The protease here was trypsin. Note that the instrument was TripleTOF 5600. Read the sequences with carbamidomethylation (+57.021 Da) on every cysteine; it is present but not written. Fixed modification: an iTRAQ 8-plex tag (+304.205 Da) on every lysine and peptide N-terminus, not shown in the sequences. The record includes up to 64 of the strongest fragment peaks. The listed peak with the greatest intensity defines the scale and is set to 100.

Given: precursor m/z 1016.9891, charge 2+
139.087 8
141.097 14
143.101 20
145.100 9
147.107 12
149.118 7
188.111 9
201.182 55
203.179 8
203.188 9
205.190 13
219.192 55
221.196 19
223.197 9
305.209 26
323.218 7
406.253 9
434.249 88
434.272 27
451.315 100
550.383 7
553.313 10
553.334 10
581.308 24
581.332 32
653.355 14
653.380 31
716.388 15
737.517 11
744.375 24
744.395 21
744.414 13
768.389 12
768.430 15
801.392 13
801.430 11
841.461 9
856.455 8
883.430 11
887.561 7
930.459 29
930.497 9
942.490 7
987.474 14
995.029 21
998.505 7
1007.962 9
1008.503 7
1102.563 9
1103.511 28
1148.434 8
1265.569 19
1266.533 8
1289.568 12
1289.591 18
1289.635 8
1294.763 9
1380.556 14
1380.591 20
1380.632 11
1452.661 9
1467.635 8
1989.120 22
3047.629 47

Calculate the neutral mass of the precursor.
By the relation M = (m/z − 1.00728) × 2, M is 2031.964 Da.

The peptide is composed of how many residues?
It has 12 residues.

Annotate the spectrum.
y1: 451.315
y3: 653.380
y4: 768.389
y5: 883.430
y7: 1103.511
y9: 1289.591
y10: 1452.661
b1: 434.249
b2: 581.332
b3: 744.395
b5: 930.459
b6: 987.474
b8: 1265.569
b9: 1380.591
b10: 1467.635
a1: 406.253
a2: 553.334
a3: 716.388
p-H2O^2+: 1007.962

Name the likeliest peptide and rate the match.
EFYGEGYDDSDK (0.99)

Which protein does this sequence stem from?
UDP-glucuronate decarboxylase (Ahy_A08g039409, A0A445BW80), residues 334 to 345; number of other genes with the same peptide: 2.

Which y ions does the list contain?
y1, y3, y4, y5, y7, y9 and y10.

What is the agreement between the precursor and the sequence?
Since the calculated m/z is 1016.9834, the error works out to +5.6 ppm.

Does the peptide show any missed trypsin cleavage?
The peptide contains none.